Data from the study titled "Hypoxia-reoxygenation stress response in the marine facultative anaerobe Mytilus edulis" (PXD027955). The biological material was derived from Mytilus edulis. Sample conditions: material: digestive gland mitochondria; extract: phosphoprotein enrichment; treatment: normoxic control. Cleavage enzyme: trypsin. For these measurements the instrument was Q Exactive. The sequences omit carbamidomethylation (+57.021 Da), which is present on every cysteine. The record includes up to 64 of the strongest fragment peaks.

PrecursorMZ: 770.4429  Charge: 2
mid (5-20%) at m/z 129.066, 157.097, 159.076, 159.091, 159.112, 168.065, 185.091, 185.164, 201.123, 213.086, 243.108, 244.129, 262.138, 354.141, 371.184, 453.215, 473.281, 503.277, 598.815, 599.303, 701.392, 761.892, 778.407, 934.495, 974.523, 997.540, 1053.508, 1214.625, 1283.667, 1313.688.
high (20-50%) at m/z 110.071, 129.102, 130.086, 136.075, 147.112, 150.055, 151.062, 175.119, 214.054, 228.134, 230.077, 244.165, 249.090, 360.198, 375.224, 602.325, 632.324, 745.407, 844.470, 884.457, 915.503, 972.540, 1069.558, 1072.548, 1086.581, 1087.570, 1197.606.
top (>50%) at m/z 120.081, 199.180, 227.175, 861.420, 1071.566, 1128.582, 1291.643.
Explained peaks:
m/z 147.112: y1 +K
m/z 262.138: y2 +D
m/z 375.224: y3 +L
m/z 503.277: y4 +Q
m/z 632.324: y5 +E
m/z 745.407: y6 +I
m/z 844.470: y7 +V
m/z 915.503: y8 +A
m/z 972.540: y9 +G
m/z 1086.581: y10 +N
m/z 1214.625: y11 +Q
m/z 1313.688: y12 +V
m/z 227.175: b2 +LL
m/z 129.102: y1-H2O
m/z 130.086: y1-NH3
m/z 244.129: y2-H2O
m/z 1069.558: y10-NH3
m/z 1197.606: y11-NH3
m/z 598.815: y11-H2O^2
m/z 599.303: y11-NH3^2
m/z 199.180: a2
m/z 228.134: int(GAV)
m/z 243.108: int(NGA)
Suggested sequence: LLVQNGAVIEQLDK (prob. 99%)
Modifications: none
Calculated mass: 1538.8668 Da
Matched intensity: 42%
Cleavages seen: 12 of 13
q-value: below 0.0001
Organism: Mytilus edulis
Residues the ladder does not order: none
Probably mixed in: TM[Oxidation]YGPLCVEIANR [z=2] - y1 175.119, b2 249.090, y3 360.198, y4 473.281, y5 602.325, y6 701.392, y7 861.420, y10 1128.582, y11 1291.643